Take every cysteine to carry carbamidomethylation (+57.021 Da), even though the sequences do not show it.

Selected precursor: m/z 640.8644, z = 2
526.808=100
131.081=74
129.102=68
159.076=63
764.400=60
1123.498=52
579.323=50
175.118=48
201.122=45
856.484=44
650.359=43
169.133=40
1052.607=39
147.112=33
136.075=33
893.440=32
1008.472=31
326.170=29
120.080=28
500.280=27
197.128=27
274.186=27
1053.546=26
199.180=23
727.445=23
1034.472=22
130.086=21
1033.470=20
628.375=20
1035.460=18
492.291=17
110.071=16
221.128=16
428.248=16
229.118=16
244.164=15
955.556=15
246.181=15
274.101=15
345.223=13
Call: EVPVEVKPEVR (99%)
Monoisotopic mass: 1279.7136 Da
Precursor mass error: +0.5 ppm
Share of listed intensity explained: 33%
Assigned peaks: y1 (175.118), a2 (201.122), b2 (229.118), y2 (274.186), b3 (326.170), y4 (500.280), y9^2+ (526.808), y5 (628.375), y6 (727.445), y7 (856.484), y8 (955.556), y9 (1052.607)

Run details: The protease used was trypsin. Instrument = Orbitrap Exploris 480; fragmentation = HCD.